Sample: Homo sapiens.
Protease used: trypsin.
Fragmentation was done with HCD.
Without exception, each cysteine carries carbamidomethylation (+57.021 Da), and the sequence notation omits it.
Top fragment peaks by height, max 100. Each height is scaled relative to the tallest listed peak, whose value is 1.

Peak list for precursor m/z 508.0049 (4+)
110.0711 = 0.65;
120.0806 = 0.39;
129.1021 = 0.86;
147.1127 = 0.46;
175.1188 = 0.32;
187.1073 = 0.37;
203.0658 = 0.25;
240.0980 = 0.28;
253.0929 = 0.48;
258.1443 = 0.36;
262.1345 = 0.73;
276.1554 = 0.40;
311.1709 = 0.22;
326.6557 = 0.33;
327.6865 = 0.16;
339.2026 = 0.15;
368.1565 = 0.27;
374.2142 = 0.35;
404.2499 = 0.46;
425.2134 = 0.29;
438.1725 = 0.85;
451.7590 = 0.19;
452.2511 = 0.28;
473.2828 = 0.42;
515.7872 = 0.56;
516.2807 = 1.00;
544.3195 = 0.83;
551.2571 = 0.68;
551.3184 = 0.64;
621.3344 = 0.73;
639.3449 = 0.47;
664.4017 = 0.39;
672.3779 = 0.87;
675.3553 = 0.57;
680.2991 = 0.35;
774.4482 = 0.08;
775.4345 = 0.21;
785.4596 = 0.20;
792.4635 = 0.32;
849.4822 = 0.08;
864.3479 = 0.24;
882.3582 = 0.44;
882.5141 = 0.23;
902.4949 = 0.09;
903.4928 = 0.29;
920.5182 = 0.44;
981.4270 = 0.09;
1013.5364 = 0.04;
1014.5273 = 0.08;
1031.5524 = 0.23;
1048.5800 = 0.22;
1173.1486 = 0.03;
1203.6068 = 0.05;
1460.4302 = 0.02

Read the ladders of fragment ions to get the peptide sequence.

The neutral mass of the precursor (m/z 508.0049, 4+) is 2027.990 Da.

y series read C-terminus first; origin at water plus a proton (19.018):
y1 147.1127: +128.0949 = K
y2 276.1554: +129.0427 = E
y3 404.2499: +128.0945 = K
y4 551.3184: +147.0685 = F
y5 664.4017: +113.0833 = L/I
y6 792.4635: +128.0618 = Q
y7 920.5182: +128.0547 = Q
y8 1048.5800: +128.0618 = Q
MH+ - last y ion: 980.42 = unidentified residues

With a proton (1.007) as the starting point, the b ladder from the N-terminus reads:
b(n) 438.1725: +437.1652 = unidentified residues
b(n) 551.2571: +113.0846 = L/I
b(n) 680.2991: +129.0420 = E
b(n) 882.3582: +202.0591 = a gap consistent with A + M, or D + S
b(n) 981.4270: +99.0688 = V

These steps get as far as <gap 437.1652>LE<gap 202.0591>VQQQLFKEK, leaving the gaps open. L stands for leucine or isoleucine, which have the same mass.

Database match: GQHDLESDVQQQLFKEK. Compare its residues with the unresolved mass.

The gap of 437.1652 is GQHD, calculated 437.166.
The gap of 202.0591 is SD, calculated 202.059.
Total: 2027.991 Da calculated, 2027.990 Da from the precursor.

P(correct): 0.99
Peak identities:
147.1127 → y1
276.1554 → y2
404.2499 → y3
551.3184 → y4
664.4017 → y5
792.4635 → y6
920.5182 → y7
1048.5800 → y8
675.3553 → y11(2+)
438.1725 → b4
551.2571 → b5
680.2991 → b6
882.3582 → b8
981.4270 → b9
129.1021 → y1-H2O
258.1443 → y2-H2O
774.4482 → y6-H2O
775.4345 → y6-NH3
903.4928 → y7-NH3
451.7590 → y7-H2O(2+)
452.2511 → y7-NH3(2+)
1031.5524 → y8-NH3
515.7872 → y8-H2O(2+)
516.2807 → y8-NH3(2+)
864.3479 → b8-H2O
203.0658 → int. SD
253.0929 → int. HD
110.0711 → immonium H
120.0806 → immonium F